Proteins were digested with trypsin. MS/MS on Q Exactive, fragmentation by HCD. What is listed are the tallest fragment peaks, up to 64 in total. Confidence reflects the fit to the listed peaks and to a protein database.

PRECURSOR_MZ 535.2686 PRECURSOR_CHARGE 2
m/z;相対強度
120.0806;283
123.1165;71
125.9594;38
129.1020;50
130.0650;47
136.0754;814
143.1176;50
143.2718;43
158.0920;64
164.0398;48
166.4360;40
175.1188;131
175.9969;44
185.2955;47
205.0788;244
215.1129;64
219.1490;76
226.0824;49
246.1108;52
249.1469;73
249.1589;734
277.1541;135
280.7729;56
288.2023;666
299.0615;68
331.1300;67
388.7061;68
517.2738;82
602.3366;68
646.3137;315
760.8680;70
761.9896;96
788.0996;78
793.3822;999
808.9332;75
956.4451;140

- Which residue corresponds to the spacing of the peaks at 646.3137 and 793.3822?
  Gap of 147.0685 observed, consistent with residue mass 147.0684 for phenylalanine (F).

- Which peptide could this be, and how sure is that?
  LYFENDLR
Probability correct: 0.99
Other candidates: -

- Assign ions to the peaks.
  y1 175.1188
y2 288.2023
y4 517.2738
y5 646.3137
y6 793.3822
y7 956.4451
b2 277.1541
y1-NH3 158.0920
a2 249.1589
immonium F 120.0806
immonium Y 136.0754

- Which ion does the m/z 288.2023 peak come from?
  Ion y2 is the peak at m/z 288.2023: the last 2 residues (LR), charge 1+.

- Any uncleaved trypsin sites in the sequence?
  Zero.